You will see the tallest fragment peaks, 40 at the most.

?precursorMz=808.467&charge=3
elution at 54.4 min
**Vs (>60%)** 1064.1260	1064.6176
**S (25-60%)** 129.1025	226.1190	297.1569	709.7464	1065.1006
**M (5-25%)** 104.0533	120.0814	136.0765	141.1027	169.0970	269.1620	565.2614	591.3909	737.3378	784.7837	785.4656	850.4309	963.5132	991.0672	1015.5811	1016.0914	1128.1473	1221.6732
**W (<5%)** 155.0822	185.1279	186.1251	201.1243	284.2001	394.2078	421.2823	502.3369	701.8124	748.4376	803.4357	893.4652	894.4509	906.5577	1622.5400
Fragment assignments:
  104.0533 imm(M)
  120.0814 imm(F)
  129.1025 y1-H2O
  141.1027 a2
  169.0970 b2
  226.1190 b3
  269.1620 a4
  297.1569 b4
  394.2078 b5
  421.2823 int PPIL
  502.3369 y4
  591.3909 int PPILGI
  784.7837 y22+++
  1015.5811 y18++
  1016.0914 y18++ M+1
  1064.1260 y19++
  1128.1473 y21++
  1221.6732 y10
Interpretation: APGAPPILGIMAISEKFVENLKK
Match probability: 0.90
Mods: none
Calculated mass: 2422.3658 Da
Intensity explained: 51%
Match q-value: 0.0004
Source protein: Conserved hypothetical archaeal protein (MMP0409, Q6M062)
Organism: Methanococcus maripaludis
Order taken from the database: P6-I13, S14-E19, N20-K23

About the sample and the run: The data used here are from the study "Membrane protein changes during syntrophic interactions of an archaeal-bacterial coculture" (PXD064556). Organisms in this study: Nitratidesulfovibrio vulgaris str. Hildenborough and Methanococcus maripaludis S2. Protease: trypsin. Instrument: Orbitrap Exploris 480 (fragmentation by HCD).